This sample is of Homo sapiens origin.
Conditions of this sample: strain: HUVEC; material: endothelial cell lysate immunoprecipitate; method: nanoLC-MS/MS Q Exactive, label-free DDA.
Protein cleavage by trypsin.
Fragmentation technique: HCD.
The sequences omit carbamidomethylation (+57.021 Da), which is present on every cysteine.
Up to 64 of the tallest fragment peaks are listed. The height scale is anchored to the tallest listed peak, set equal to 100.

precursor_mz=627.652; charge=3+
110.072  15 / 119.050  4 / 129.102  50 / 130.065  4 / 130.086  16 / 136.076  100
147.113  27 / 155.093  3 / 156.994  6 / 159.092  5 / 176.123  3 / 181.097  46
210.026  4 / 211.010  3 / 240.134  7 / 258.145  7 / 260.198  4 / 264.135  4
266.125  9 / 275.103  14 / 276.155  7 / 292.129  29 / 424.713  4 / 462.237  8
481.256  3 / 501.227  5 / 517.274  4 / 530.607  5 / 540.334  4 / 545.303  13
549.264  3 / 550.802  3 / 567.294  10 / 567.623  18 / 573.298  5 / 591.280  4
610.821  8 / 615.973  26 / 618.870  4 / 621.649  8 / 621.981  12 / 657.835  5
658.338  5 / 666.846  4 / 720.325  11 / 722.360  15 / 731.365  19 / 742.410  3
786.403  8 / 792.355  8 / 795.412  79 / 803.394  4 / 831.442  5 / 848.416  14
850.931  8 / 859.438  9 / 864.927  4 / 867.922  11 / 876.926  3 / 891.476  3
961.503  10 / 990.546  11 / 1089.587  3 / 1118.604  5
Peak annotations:
- 129.10: y1-H2O
- 130.09: y1-NH3
- 136.08: Y immonium
- 147.11: y1
- 159.09: W immonium
- 258.15: y2-H2O
- 264.14: a2
- 275.10: b2-NH3
- 276.16: y2
- 292.13: b2
- 424.71: y6++
- 462.24: y3
- 481.26: y7++
- 517.27: b8++
- 545.30: y8++
- 549.26: b4
- 573.30: y13+++
- 591.28: y4
- 621.65: precursor-H2O+++
- 621.98: precursor-NH3+++
- 657.84: y10-H2O++
- 658.34: y10-NH3++
- 666.85: y10++
- 720.33: y5
- 722.36: y11-H2O++
- 731.37: y11++
- 786.40: y12-H2O++
- 792.36: b6
- 795.41: y12++
- 803.39: b12++
- 848.42: y6
- 850.93: y13-NH3++
- 859.44: y13++
- 867.92: b13++
- 961.50: y7
- 1089.59: y8
Possible peptides:
* YQKEQDKLKEEWEK, probability 99%
PTMs: none
Formula: C84H129N21O28
Explained intensity: 70%
Bonds covered: 12 of 13
From protein: LIM and calponin homology domains-containing protein 1 (LIMCH1, Q9UPQ0)
Protein positions: 792-805